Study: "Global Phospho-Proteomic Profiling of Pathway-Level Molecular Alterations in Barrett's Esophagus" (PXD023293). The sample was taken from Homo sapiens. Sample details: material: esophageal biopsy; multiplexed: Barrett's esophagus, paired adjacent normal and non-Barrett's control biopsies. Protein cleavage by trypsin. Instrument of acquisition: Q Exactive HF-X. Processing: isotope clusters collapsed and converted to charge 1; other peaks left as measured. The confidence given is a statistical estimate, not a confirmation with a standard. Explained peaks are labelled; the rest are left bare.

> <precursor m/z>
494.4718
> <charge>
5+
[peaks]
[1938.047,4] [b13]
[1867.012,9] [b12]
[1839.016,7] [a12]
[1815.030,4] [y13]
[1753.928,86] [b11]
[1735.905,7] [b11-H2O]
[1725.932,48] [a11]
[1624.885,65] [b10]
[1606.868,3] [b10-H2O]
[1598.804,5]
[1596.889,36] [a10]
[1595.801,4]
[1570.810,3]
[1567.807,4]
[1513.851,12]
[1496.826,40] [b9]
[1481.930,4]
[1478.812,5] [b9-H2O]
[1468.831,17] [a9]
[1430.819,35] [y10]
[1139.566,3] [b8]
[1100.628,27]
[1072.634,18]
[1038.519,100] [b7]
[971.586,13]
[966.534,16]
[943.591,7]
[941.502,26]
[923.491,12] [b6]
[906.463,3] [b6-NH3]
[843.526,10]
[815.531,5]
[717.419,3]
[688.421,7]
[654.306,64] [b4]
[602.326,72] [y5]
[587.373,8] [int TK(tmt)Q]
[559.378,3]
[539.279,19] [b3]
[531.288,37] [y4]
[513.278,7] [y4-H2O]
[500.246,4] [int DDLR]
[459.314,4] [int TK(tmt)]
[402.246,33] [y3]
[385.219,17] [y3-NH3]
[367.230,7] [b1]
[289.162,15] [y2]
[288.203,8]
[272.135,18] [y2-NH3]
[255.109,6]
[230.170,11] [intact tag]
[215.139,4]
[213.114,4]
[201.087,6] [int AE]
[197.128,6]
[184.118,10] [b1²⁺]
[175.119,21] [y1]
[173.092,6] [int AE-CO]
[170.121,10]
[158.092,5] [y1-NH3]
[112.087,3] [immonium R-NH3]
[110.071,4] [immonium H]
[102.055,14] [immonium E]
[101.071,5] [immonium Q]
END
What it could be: {"(tmt)-HGDDLRN(deam)TK(tmt)QEIAEINR": 0.95}
Modifications: a TMT 6/10/11-plex tag on the N-terminus, deamidation on N7 and a TMT 6/10/11-plex tag on K9; Elemental formula: C98[13C]8H176N30[15N]2O35; Monoisotopic mass: 2467.3185 Da; Precursor error: +1.7 ppm; Explained intensity: 81%; Bond coverage: 14 of 16; Residues whose order the peaks leave open: G2-D3, L5-R6